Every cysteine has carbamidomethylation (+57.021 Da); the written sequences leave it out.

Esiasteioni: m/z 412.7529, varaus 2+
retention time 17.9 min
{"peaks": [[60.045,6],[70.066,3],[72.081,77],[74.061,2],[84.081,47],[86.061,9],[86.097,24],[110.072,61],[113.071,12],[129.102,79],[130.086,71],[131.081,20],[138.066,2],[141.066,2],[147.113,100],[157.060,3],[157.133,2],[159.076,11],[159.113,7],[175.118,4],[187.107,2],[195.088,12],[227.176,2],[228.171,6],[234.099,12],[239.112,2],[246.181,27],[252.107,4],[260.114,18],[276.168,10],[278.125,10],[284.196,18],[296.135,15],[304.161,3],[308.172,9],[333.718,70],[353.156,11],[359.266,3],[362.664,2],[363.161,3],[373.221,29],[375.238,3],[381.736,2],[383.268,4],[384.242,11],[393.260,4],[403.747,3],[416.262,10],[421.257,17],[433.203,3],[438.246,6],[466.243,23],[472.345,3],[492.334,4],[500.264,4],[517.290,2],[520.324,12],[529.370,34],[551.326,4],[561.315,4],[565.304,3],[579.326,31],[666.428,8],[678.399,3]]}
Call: GTHGLLVK (prob. 99%)
Chemical formula: C37H65N11O10; Calculated monoisotopic mass: 823.4916 Da; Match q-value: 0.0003; Protein: Alpha-2-macroglobulin (A2M, P01023); Measured neutral mass: 823.491 Da
Assigned peaks:
mz,ion
147.113,y1+
246.181,y2+
359.266,y3+
472.345,y4+
529.370,y5+
666.428,y6+
333.718,y6++
384.242,y7++
159.076,b2+
296.135,b3+
353.156,b4+
466.243,b5+
579.326,b6+
678.399,b7+
129.102,y1-H2O+
130.086,y1-NH3+
228.171,y2-H2O+
375.238,y7-H2O++
141.066,b2-H2O+
278.125,b3-H2O+
561.315,b6-H2O+
131.081,a2+
438.246,a5+
551.326,a6+
403.747,precursor-H2O++
195.088,internal HG
227.176,internal LL
239.112,internal TH
284.196,internal GLL
308.172,internal HGL
383.268,internal GLLV
421.257,internal HGLL
72.081,immonium V
74.061,immonium T
84.081,immonium K-NH3
86.097,immonium L/I
110.072,immonium H

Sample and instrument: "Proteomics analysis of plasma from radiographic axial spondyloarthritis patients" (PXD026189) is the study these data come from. Sample from Homo sapiens. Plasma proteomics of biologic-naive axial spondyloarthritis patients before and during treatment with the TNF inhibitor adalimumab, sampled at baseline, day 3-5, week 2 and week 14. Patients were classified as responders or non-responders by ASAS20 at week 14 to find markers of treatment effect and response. Conditions of this sample: material: depleted plasma; treatment: adalimumab; clinical group: axial spondyloarthritis, non-responder. The sample was digested using trypsin. Which instrument? Q Exactive HF.